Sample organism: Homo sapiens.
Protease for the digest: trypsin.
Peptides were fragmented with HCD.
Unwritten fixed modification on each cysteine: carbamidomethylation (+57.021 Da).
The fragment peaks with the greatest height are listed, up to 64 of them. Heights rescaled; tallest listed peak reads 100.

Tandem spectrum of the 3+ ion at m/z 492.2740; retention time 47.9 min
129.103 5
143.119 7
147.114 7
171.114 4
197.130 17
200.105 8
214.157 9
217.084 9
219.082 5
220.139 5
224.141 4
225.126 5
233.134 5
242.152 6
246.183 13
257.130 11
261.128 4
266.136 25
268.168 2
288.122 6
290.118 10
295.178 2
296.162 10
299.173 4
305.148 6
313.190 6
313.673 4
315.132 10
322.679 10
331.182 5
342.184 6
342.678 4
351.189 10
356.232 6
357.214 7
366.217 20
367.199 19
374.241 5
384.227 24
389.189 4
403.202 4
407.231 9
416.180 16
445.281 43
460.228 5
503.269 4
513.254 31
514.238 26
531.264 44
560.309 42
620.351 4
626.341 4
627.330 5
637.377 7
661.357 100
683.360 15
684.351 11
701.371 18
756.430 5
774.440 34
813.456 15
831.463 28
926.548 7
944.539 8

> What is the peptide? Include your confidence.
QLAAM(+15.99)LGLTDAQVK (near certain)

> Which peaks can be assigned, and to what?
129.103 → y1-H2O
143.119 → internal-LG-CO
147.114 → y1
171.114 → internal-LG
200.105 → internal-AQ
214.157 → a2
217.084 → internal-TD
219.082 → internal-AM(+15.99)
224.141 → b2-H2O
225.126 → b2-NH3
233.134 → internal-M(+15.99)L-CO
242.152 → b2
246.183 → y2
261.128 → internal-M(+15.99)L
288.122 → internal-TDA
290.118 → internal-AAM(+15.99)
295.178 → b3-H2O
296.162 → b3-NH3
299.173 → internal-AQV
313.190 → b3
315.132 → internal-DAQ
331.182 → y6 2+
356.232 → y3-H2O
357.214 → y3-NH3
366.217 → b4-H2O
367.199 → b4-NH3
374.241 → y3
384.227 → b4
389.189 → internal-AM(+15.99)LG
403.202 → internal-LAAM(+15.99)
407.231 → y8-H2O 2+
416.180 → internal-TDAQ
445.281 → y4
503.269 → a5
513.254 → b5-H2O
514.238 → b5-NH3
531.264 → b5
560.309 → y5
626.341 → b6-H2O
661.357 → y6
683.360 → b7-H2O
701.371 → b7
756.430 → y7-H2O
774.440 → y7
813.456 → y8-H2O
831.463 → y8

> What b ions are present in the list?
b2, b3, b4, b5 and b7.

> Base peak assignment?
m/z 661.357 = y6; the last 6 residues (TDAQVK), charge 1+.

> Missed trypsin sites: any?
No, none.